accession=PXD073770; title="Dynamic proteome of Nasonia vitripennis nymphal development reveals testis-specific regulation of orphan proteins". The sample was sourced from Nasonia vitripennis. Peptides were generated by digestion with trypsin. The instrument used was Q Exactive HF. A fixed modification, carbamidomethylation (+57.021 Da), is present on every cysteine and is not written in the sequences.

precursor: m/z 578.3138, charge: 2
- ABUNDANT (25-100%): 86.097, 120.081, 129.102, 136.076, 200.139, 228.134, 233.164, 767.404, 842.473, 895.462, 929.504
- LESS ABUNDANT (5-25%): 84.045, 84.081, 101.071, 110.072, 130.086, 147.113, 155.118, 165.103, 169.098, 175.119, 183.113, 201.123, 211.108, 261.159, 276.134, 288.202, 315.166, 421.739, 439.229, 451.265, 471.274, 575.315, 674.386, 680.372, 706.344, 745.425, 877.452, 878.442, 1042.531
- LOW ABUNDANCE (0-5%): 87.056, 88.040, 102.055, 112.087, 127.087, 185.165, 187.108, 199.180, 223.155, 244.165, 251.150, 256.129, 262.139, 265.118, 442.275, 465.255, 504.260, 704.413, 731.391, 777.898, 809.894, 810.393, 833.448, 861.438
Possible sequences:
* IFQSTQYIR | high, 99%
Mass error: +4.0 ppm
Bonds covered: 7 of 8
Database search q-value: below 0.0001
Order not fixed by the main ion series: T5-Q6
Annotated peaks:
mz,ion
175.119,y1
288.202,y2
451.265,y3
680.372,y5
767.404,y6
895.462,y7
1042.531,y8
261.159,b2
877.452,y7-H2O
878.442,y7-NH3
439.229,y7-H2O++
233.164,a2
276.134,int(FQ)
84.045,immonium Q-NH3
86.097,immonium L/I
101.071,immonium Q
112.087,immonium R-NH3
120.081,immonium F
136.076,immonium Y
Looks chimeric with: NISPAVAESIR (2+), giving b2 228.134, b3 315.166, y5 575.315, y6 674.386, y7 745.425, y8 842.473, y9 929.504